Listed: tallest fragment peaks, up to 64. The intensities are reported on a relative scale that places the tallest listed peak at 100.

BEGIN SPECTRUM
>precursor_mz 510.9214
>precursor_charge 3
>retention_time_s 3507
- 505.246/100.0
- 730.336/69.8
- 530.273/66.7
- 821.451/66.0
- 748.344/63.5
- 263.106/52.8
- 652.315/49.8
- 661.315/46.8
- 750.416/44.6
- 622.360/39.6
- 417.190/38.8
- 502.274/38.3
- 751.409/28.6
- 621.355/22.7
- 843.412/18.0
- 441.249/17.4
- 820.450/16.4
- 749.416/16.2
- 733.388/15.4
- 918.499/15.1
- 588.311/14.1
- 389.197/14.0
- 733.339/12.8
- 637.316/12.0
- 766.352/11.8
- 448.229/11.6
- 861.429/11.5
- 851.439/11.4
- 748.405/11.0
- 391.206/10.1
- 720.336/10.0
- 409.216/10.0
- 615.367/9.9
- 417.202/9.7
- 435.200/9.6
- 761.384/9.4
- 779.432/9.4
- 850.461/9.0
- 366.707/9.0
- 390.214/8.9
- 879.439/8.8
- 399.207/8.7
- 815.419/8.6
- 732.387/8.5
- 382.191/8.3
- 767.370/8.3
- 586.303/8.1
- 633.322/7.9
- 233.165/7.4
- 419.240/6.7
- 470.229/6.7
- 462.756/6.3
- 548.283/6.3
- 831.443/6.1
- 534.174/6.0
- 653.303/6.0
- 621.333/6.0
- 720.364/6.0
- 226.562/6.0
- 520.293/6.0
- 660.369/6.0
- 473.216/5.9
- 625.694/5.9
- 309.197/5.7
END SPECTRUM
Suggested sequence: EPAHLMSLFGGKPM[Oxidation]
Confidence in the match: 95%
Alternative assignments: nothing close
PTMs: oxidation on M14
Elemental formula: C68H107N17O19S2
Theoretical neutral mass: 1529.7371 Da
Mass error: +3.5 ppm
Explained intensity: 45%
Backbone bonds with an ion: 8 of 13
Precursor neutral mass: 1529.742 Da
Residues the ladder does not order: E1-H4, M6-S7, P13-M14
Peak labels:
263.106: y2+
382.191: HLM internal
390.214: FGGK internal
391.206: y3+
417.190: b4-H2O+
419.240: PAHL internal
435.200: b4+
441.249: y5-CH4SO+
448.229: y4+
505.246: y5+
520.293: a5+
530.273: b5-H2O+
548.283: b5+
637.316: PAHLMS internal
652.315: y6+
661.315: b6-H2O+
748.344: b7-H2O+
766.352: b7+
861.429: b8-H2O+
879.439: b8+

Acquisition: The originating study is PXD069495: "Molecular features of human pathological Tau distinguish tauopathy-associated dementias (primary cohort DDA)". The origin of the sample is Homo sapiens. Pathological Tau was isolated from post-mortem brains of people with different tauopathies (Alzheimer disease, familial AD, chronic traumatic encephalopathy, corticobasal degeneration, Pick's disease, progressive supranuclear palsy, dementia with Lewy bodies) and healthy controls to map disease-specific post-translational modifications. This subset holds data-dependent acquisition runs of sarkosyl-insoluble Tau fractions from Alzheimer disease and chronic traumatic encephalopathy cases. Sample conditions: material: cerebral cortex; clinical group: chronic traumatic encephalopathy; extract: sarkosyl-insoluble fraction. Peptides were produced with trypsin as the protease. These spectra were measured on timsTOF Pro.